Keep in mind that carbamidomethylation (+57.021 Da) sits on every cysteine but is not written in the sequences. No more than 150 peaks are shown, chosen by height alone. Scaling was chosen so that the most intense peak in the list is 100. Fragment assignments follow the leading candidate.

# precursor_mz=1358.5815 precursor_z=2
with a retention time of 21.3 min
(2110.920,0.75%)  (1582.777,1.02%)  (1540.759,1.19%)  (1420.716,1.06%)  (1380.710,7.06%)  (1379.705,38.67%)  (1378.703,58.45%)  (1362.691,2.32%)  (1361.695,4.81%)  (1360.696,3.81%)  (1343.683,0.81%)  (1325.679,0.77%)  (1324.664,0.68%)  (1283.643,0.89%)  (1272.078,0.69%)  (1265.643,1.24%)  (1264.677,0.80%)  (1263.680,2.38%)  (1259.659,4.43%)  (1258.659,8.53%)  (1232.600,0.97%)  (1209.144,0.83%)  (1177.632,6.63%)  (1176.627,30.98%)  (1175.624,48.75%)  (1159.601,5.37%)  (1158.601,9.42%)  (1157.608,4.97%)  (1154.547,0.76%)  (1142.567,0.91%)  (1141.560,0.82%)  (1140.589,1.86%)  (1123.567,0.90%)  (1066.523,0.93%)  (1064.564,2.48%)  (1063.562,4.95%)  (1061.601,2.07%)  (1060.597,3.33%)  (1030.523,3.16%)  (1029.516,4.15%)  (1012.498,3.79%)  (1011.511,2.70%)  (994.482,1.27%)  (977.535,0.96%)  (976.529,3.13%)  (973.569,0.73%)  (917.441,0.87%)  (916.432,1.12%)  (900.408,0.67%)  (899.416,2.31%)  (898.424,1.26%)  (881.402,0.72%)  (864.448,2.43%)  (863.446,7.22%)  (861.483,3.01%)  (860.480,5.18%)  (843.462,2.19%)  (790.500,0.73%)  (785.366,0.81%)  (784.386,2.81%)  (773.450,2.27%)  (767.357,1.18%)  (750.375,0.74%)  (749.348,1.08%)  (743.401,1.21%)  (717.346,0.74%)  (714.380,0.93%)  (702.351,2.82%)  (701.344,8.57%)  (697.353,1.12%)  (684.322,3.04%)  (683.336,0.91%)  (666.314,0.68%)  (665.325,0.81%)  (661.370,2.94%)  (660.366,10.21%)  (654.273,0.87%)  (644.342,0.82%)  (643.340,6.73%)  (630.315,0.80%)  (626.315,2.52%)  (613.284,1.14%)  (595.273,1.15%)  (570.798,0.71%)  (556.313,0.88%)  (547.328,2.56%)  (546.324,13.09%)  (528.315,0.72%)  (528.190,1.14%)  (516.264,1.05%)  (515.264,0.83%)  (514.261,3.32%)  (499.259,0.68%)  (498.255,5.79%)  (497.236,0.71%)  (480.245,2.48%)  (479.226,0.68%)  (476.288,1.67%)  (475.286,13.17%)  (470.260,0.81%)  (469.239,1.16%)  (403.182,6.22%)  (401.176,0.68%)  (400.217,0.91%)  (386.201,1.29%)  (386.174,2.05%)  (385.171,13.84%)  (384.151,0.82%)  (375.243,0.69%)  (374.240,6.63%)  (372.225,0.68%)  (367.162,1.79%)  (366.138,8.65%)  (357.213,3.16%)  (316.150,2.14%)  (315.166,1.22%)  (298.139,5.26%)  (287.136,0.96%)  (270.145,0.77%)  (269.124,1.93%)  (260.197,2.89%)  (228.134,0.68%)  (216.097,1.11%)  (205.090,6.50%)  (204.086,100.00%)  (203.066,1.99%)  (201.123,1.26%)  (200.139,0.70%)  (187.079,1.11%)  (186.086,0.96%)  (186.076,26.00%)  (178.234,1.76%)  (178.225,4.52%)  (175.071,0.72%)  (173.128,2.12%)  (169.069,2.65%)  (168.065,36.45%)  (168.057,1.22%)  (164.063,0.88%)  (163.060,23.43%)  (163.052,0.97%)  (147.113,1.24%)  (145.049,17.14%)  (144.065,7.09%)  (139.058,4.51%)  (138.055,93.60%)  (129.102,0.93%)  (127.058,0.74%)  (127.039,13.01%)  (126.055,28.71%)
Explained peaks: y1 at 147.113; y2 at 260.197; y3 at 374.240; y4 at 475.286; y5 at 546.324; y6 at 660.366; y7 at 773.450; y8 at 860.480; y10 at 1060.597; b2 at 203.066; b3 at 316.150; b4 at 403.182; b5 at 516.264; b7 at 701.344; b9 at 916.432; b10 at 1029.516; y1-H2O at 129.102; y3-NH3 at 357.213; y6-NH3 at 643.340; y8-NH3 at 843.462; b3-H2O at 298.139; b4-H2O at 385.171; b5-H2O at 498.255; b6-NH3 at 613.284; b7-NH3 at 684.322; b8-H2O at 784.386; b9-H2O at 898.424; b9-NH3 at 899.416; b10-H2O at 1011.511; b10-NH3 at 1012.498; oxonium HexNAc fragment at 138.055; oxonium HexNAc fragment at 144.065; oxonium HexNAc-2H2O at 168.065; oxonium HexNAc-H2O at 186.076; oxonium HexNAc at 204.086; oxonium HexHexNAc at 366.138; oxonium Hex2HexNAc at 528.190; Y0 at 1175.624; Y1 at 1378.703; SL-CO internal at 173.128; NA internal at 186.086; IN-CO internal at 200.139; SL internal at 201.123; TN internal at 216.097; IN internal at 228.134; NAT-H2O internal at 269.124; NAT internal at 287.136; SIN internal at 315.166; SINA internal at 386.201; INAT internal at 400.217; NATN internal at 401.176; oxonium HexNAc fragment 13C at 139.058; oxonium HexNAc-2H2O 13C at 169.069; oxonium HexNAc-H2O 13C at 187.079; oxonium HexNAc 13C at 205.090; y3 13C at 375.243; b4-H2O 13C at 386.174; y4 13C at 476.288; b5-H2O 13C at 499.259; y5 13C at 547.328; y6-NH3 13C at 644.342; y6 13C at 661.370; b7 13C at 702.351; y8 13C at 861.483; b9 13C at 917.441; b10 13C at 1030.523; y10 13C at 1061.601; Y0 13C at 1176.627; Y0 13C2 at 1177.632; Y1 13C at 1379.705; Y1 13C2 at 1380.710
ID: DSLSIN(HexNAc2Hex7)ATNIK
How sure: probable, 90%
Formula: C107H182N16O64
Mass error: +0.2 ppm
Bond coverage: 10 of 10
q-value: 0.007
Taxon: Homo sapiens
Order not shown by the fragments: none

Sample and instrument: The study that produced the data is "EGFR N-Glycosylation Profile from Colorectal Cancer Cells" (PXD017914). Source organism: Homo sapiens. Sample details: material: EGFR immunoprecipitate from colorectal cancer cells (in-gel digest); extract: EGFR immunoprecipitation, ~170 kDa gel band. Digestion of the proteins employed trypsin. The mass spectrometer used was Orbitrap Fusion, with HCD as the fragmentation method.